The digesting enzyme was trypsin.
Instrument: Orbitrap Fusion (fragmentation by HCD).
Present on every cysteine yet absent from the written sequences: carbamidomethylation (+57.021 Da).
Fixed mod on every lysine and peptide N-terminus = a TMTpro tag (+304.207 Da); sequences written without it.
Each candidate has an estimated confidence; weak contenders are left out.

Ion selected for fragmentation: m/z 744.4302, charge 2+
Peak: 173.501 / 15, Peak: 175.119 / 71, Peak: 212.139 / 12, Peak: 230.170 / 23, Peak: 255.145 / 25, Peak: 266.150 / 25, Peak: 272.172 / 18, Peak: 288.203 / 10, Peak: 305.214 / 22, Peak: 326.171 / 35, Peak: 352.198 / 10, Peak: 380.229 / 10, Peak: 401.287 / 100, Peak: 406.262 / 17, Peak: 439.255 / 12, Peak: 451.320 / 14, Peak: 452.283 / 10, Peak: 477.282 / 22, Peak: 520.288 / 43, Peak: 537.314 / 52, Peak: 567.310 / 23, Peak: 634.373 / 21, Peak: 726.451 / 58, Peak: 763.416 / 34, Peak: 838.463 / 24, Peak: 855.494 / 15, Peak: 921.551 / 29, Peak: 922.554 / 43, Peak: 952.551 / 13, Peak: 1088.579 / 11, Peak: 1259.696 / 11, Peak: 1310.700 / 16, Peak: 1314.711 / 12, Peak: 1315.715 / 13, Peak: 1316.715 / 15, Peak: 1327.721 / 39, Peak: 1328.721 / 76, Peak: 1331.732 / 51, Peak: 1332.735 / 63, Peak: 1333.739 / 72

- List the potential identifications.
  1) FDLTGIPPAPR, 99%

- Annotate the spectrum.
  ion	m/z
y1	175.119
y2-NH3	255.145
int(PPA)	266.150
y2	272.172
whole tag	305.214
b1	452.283
y5-NH3	520.288
y5	537.314
b2	567.310
b5	838.463
y9	921.551